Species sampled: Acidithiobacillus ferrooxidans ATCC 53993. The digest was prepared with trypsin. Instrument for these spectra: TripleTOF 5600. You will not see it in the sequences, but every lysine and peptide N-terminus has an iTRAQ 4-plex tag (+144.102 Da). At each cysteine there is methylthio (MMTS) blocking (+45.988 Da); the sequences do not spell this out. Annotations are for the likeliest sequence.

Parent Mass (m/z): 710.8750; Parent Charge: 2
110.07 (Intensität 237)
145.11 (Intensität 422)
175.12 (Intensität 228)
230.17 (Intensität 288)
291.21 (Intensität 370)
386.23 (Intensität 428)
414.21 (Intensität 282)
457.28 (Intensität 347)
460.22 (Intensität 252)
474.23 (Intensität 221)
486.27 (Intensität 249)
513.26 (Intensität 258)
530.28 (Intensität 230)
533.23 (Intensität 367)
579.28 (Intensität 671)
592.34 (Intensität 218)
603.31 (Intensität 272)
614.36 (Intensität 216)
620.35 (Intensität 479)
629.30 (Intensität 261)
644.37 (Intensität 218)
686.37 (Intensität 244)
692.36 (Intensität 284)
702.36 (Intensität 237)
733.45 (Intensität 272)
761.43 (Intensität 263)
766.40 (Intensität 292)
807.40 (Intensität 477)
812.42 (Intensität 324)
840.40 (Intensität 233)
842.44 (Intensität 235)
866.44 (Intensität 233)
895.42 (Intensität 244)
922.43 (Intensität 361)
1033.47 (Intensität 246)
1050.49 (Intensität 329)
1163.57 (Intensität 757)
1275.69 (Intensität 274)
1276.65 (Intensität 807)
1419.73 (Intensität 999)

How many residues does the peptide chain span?
Residues: 10.

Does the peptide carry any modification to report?
No, nothing to report.

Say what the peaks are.
1163.57 (y9), 579.28 (y4), 807.40 (y6), 922.43 (y7), 1050.49 (y8), 702.36 (precursor-NH3^2), 175.12 (y1), 614.36 (b4)

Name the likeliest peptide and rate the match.
LLQDIDEQFR (prob. 99%)

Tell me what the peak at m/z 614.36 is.
That's b4 at m/z 614.36, in other words the first 4 residues (LLQD), charge 1+.

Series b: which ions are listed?
b4.

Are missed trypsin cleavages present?
The peptide contains none.